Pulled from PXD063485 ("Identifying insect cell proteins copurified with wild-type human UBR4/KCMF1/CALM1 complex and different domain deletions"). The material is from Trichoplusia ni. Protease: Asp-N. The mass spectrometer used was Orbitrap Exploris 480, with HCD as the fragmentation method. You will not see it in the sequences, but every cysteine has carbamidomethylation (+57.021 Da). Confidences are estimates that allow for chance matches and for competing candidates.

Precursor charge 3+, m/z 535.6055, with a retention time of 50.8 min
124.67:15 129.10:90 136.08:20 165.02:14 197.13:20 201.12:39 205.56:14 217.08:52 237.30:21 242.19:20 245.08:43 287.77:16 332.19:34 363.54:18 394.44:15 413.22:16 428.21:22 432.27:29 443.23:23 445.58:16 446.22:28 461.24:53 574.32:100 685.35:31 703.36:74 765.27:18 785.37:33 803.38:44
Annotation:
332.19,y3+ +NAK
461.24,y4+ +E
574.32,y5+ +I
703.36,y6+ +E
245.08,b2+ +DE
803.38,b7+
129.10,y1-H2O+
201.12,y2-NH3+
443.23,y4-H2O+
685.35,y6-H2O+
785.37,b7-H2O+
217.08,a2+
242.19,internal IK
428.21,internal IENA
446.22,internal KTSE
Top hit: DEIKTSEVEIENAK (probable, 90%)
Modifications: none | Monoisotopic mass: 1603.7941 Da | Explained intensity: 75% | Cleavages seen: 6 of 13 | Protein: Protein ELYS isoform X1 (LOC113497343, A0A7E5VWF4) | Protein's organism: Trichoplusia ni | Observed mass: 1603.795 Da | Order not fixed by the main ion series: D1-E2, I3-E7, N12-K14